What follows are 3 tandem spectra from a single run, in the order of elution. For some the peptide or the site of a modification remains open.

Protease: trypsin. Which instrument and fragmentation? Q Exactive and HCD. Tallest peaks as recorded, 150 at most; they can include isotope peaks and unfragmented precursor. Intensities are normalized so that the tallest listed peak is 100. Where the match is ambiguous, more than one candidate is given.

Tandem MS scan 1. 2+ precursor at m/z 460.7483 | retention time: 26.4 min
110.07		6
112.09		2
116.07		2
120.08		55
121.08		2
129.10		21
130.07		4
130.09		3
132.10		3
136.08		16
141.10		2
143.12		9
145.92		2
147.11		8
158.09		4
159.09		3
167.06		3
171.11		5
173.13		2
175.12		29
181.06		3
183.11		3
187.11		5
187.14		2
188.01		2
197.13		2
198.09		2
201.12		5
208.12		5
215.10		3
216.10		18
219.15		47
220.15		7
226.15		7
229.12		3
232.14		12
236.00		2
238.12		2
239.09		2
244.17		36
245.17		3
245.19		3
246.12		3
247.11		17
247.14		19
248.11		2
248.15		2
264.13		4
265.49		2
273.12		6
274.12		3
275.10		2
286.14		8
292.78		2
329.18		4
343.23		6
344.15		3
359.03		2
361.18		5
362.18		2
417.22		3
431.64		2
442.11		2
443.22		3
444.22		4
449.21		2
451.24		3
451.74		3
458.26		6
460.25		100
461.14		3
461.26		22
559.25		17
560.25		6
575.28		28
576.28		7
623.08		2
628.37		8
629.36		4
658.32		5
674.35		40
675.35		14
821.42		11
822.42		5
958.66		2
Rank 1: VFVDVEGR
Assignment confidence: 90%
Other candidates: none close
Modifications: none | Calculated mass: 919.4763 Da | Precursor neutral mass: 919.482 Da | Order taken from the database: D4-V5
Fragment ions: 112.09 immonium R-NH3; 120.08 immonium F; 121.08 immonium F iso1; 158.09 y1-NH3; 175.12 y1; 187.11 int(VD-CO); 201.12 int(VE-CO); 215.10 int(VD); 219.15 a2; 220.15 a2 iso1; 229.12 int(VE); 232.14 y2; 247.14 b2; 248.15 b2 iso1; 286.14 int(VEG); 344.15 y3-NH3; 361.18 y3; 451.74 precursor-H2O^2; 575.28 y5; 576.28 y5 iso1; 674.35 y6; 675.35 y6 iso1; 821.42 y7; 822.42 y7 iso1

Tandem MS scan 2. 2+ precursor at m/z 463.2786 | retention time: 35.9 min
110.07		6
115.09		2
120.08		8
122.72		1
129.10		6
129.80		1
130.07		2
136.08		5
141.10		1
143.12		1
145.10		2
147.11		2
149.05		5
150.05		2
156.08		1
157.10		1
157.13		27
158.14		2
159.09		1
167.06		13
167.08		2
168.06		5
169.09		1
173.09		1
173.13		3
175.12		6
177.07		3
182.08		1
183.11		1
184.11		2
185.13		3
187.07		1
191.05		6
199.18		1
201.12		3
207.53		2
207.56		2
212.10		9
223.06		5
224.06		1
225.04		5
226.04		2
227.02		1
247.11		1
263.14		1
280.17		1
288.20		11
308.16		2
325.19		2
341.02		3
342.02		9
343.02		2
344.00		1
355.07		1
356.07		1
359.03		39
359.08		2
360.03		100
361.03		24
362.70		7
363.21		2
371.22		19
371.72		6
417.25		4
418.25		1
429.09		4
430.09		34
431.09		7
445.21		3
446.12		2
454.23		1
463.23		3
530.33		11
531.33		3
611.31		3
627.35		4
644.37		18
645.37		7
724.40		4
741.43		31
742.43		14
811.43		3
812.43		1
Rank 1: AIPNLELR
Assignment confidence: 95%
Other candidates: none close
Modifications: none | Calculated mass: 924.5393 Da | Precursor neutral mass: 924.543 Da | Order taken from the database: A1-I2
Fragment ions: 157.13 a2; 158.14 a2 iso1; 175.12 y1; 185.13 b2; 288.20 y2; 325.19 int(IPN); 362.70 y6-NH3^2; 363.21 y6-NH3^2 iso1; 371.22 y6^2; 371.72 y6^2 iso1; 417.25 y3; 418.25 y3 iso1; 454.23 int(PNLE); 530.33 y4; 531.33 y4 iso1; 627.35 y5-NH3; 644.37 y5; 645.37 y5 iso1; 724.40 y6-NH3; 741.43 y6; 742.43 y6 iso1

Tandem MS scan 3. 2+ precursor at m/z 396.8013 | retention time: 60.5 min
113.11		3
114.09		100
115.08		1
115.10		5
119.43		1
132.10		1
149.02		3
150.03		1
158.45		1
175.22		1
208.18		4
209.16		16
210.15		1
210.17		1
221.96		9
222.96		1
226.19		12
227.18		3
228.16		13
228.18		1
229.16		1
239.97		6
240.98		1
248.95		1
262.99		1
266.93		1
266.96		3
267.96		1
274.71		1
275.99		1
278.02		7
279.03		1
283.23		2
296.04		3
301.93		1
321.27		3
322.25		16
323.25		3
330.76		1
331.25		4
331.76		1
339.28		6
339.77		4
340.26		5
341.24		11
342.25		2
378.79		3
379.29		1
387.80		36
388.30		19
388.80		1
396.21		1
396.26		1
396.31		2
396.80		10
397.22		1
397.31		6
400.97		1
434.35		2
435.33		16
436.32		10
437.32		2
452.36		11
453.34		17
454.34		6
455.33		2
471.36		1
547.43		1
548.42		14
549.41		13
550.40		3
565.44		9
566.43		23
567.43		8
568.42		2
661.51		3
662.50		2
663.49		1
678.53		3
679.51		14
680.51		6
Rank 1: not identified
Precursor neutral mass: 791.588 Da